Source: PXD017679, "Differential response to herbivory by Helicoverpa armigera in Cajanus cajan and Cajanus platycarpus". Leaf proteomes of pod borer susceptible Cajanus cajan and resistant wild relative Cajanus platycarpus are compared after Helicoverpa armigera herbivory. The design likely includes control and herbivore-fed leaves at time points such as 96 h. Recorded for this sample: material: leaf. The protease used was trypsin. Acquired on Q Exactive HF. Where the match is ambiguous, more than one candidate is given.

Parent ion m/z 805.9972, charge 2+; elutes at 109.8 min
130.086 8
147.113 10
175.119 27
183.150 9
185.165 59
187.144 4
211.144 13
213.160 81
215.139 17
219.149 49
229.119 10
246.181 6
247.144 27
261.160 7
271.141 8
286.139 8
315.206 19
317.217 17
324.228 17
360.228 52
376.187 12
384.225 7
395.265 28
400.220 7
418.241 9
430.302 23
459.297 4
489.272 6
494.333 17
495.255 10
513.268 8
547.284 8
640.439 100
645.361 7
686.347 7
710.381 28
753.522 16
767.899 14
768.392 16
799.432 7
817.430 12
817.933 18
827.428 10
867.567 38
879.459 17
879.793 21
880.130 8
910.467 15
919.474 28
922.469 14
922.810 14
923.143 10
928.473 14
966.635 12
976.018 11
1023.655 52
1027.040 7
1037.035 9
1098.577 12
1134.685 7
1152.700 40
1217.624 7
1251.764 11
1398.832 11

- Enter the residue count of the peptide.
  The peptide has 15 residues.

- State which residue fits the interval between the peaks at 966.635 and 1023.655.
  The gap equals 57.020 and corresponds to glycine (G), which has a residue mass of 57.021.

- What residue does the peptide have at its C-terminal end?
  Lysine [K].

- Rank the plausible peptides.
  VIFVEGVNIPIIAVK
Confidence: high

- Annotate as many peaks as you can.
  * 130.09 = y1-NH3
* 147.11 = y1
* 183.15 = int(IP-CO)
* 185.17 = a2
* 211.14 = int(IP)
* 213.16 = b2
* 219.15 = int(FV-CO)
* 229.12 = int(VE)
* 246.18 = y2
* 247.14 = int(FV)
* 261.16 = int(IF)
* 271.14 = int(GVN)
* 286.14 = int(VEG)
* 317.22 = y3
* 324.23 = int(IPI)
* 360.23 = b3
* 376.19 = int(FVE)
* 384.23 = int(GVNI)
* 395.27 = int(PIIA)
* 430.30 = y4
* 459.30 = b4
* 489.27 = int(IFVE)
* 494.33 = int(PIIAV)
* 640.44 = y6
* 645.36 = b6
* 753.52 = y7
* 867.57 = y8
* 966.64 = y9
* 1023.66 = y10
* 1134.69 = y11-H2O
* 1152.70 = y11
* 1251.76 = y12
* 1398.83 = y13

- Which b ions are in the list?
  b2, b3, b4 and b6.

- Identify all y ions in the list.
  y1, y2, y3, y4, y6, y7, y8, y9, y10, y11, y12 and y13.